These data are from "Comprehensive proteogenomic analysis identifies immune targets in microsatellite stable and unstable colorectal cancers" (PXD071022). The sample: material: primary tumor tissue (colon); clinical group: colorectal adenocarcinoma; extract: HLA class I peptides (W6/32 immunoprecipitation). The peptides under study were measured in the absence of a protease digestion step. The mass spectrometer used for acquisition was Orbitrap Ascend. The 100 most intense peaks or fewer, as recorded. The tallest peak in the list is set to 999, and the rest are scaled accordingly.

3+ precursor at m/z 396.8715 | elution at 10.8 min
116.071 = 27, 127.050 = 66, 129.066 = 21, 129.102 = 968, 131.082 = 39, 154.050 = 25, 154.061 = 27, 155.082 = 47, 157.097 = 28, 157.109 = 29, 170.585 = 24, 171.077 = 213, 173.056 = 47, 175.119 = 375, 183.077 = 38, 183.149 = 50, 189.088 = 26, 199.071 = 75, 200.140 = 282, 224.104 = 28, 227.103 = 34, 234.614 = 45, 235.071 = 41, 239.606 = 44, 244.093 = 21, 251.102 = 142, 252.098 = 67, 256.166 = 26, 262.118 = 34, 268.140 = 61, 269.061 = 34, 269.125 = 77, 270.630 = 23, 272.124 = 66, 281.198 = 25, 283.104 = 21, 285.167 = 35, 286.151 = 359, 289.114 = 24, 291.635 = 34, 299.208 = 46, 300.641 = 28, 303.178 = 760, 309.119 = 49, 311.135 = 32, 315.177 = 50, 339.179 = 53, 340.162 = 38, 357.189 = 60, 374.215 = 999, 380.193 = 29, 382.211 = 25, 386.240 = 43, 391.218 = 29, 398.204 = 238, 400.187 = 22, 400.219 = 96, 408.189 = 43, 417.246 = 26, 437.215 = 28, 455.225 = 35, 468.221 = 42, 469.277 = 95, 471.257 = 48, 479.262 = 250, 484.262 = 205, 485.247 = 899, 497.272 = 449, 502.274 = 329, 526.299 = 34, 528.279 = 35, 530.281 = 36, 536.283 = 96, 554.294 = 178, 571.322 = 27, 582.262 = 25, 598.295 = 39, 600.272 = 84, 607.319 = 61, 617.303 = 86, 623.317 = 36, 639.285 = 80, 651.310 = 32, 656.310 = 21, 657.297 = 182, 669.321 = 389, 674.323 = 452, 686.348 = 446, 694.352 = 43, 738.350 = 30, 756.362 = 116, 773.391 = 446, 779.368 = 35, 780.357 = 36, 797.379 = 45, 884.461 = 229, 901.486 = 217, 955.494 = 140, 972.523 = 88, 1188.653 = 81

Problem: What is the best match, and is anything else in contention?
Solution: ESAKVGDQAQR, 99%

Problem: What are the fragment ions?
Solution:
175.119 → y1
303.178 → y2
374.215 → y3
502.274 → y4
617.303 → y5
674.323 → y6
773.391 → y7
901.486 → y8
972.523 → y9
530.281 → y10++
157.109 → y1-H2O
285.167 → y2-H2O
286.151 → y2-NH3
357.189 → y3-NH3
484.262 → y4-H2O
485.247 → y4-NH3
600.272 → y5-NH3
300.641 → y5-NH3++
656.310 → y6-H2O
657.297 → y6-NH3
756.362 → y7-NH3
884.461 → y8-NH3
955.494 → y9-NH3
199.071 → b2-H2O
497.272 → b5-H2O
554.294 → b6-H2O
669.321 → b7-H2O
797.379 → b8-H2O
189.088 → a2
129.102 → int(VG-CO)
157.097 → int(VG)
173.056 → int(GD)
200.140 → int(AK)
244.093 → int(DQ)
272.124 → int(VGD)
299.208 → int(AKV)
386.240 → int(SAKV)
400.187 → int(VGDQ)
400.219 → int(KVGD)

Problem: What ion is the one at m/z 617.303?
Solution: What appears at m/z 617.303 is y5, namely the last 5 residues (DQAQR), charge 1+.

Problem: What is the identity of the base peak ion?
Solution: m/z 374.215 = y3; the last 3 residues (AQR), charge 1+.

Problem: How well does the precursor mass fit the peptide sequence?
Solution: That is an error of +2.7 ppm, since the calculated m/z is 396.8704.

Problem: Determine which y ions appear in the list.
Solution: y1, y2, y3, y4, y5, y6, y7, y8, y9 and y10.